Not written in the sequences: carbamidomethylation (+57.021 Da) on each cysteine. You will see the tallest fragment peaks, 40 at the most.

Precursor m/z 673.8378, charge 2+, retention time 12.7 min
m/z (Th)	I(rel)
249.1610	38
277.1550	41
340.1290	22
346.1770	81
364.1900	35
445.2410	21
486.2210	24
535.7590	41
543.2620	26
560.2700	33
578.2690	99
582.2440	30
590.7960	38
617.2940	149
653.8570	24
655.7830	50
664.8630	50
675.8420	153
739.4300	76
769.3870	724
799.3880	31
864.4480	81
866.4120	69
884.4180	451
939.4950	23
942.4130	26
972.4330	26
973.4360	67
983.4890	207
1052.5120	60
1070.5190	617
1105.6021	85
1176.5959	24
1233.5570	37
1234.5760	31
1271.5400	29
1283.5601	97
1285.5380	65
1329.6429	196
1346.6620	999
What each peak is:
y4	486.2210
y7	769.3870
y8	884.4180
y9	983.4890
y10	1070.5190
y10^2+	535.7590
y11	1233.5570
y11^2+	617.2940
b2	277.1550
b3	364.1900
b10^2+	543.2620
y8-H2O	866.4120
y10-H2O	1052.5120
b3-H2O	346.1770
b4-H2O	445.2410
b5-H2O	560.2700
a2	249.1610
parent	1346.6620
SHD internal	340.1290
Assignment: LYSVDPSVSHDK
Probability: 99%
Alternative assignments: nothing close
Mods: none; Monoisotopic mass: 1345.6514 Da; Mass error: +7.2 ppm; Backbone bonds with an ion: 7 of 11; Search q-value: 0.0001; Order not fixed by the main ion series: P6-V8, S9-H10, D11-K12

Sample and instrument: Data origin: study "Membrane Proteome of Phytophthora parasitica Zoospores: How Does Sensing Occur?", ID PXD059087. In terms of species, the sample is from Phytophthora nicotianae. The sample: material: zoospore flagella membrane fraction; time: zoospore stage; medium: V8 liquid medium, then 2% water agar for 7 days, zoospores released in water; extract: membrane-enriched (Mem-PER), SDS-PAGE gel band in-gel tryptic digest. Protease: trypsin. MS instrument: timsTOF Pro.